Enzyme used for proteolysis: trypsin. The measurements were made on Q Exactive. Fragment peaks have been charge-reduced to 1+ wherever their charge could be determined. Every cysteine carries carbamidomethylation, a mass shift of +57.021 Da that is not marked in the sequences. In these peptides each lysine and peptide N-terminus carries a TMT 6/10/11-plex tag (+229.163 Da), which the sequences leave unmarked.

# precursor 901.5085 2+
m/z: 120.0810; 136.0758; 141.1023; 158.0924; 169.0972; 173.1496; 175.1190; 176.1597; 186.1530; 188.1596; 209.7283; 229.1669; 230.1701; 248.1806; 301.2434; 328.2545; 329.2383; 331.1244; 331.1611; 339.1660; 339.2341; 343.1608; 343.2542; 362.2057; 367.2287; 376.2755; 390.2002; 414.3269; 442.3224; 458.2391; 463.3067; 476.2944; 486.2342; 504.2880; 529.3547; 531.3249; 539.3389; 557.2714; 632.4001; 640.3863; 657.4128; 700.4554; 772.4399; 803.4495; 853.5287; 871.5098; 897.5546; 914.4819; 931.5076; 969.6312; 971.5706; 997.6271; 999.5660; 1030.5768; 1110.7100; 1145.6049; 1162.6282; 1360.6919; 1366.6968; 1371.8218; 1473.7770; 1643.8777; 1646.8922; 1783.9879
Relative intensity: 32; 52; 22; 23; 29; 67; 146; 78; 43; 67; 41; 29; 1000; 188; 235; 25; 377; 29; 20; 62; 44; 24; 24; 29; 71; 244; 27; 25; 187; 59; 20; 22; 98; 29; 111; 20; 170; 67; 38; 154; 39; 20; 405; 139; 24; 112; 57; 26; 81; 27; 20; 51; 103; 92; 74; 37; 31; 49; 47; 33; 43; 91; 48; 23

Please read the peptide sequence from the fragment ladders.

Since the precursor at m/z 901.5085 has charge 2+, its neutral mass is 1801.002 Da.

Series: y; read from: C-terminus; start: water plus a proton (19.018):
y1 376.2755: +357.2577 = K(+229.16)
y2 539.3389: +163.0634 = Y
y3 640.3863: +101.0474 = T
y4 803.4495: +163.0632 = Y
y5 931.5076: +128.0581 = Q
y6 1030.5768: +99.0692 = V
y7 1145.6049: +115.0281 = a gap consistent with D
y9 1360.6919: +215.0870 = tentatively N + T, or Q + S, order unknown
y10 1473.7770: +113.0851 = L/I
MH+ exceeds the last y ion by 328.23, corresponding to V with the terminal +229.16

b series, N-terminal residue first, counted from a proton (1.007):
b1 329.2383: +328.2310 = V with the terminal +229.16
b2 442.3224: +113.0841 = L/I
b3 529.3547: +87.0323 = S
b4 657.4128: +128.0581 = Q
b5 772.4399: +115.0271 = a gap consistent with D
b6 871.5098: +99.0699 = V
b7 999.5660: +128.0562 = Q
b8 1162.6282: +163.0622 = Y
MH+ minus water minus the last b ion: 621.37 = a gap, left open

Putting the steps together: VLSQ[gap 115.0271]VQYTYK. This is not a full sequence. Mass does not tell L from I, so L stands for either.

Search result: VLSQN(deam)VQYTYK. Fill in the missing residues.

The gap of 115.0271 is N(deam), calculated 115.027.
Peptide mass: 1801.003 Da (calculated).

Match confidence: high
Matched peaks:
cleaved tag 230.17
b5 772.44
b1 329.24
y1 376.28
a1 301.24
b2 442.32
y2 539.34
y3 640.39
y4 803.45
b6 871.51
b3 529.35
b7 999.57
y6 1030.58
y5 931.51
imm Y 136.08
y9 1360.69
y10 1473.78
b4 657.41
y7 1145.60
b8 1162.63
SQN(deam) internal 331.12
y5-NH3 914.48
a2 414.33
QN(deam)V internal 343.16
a7 971.57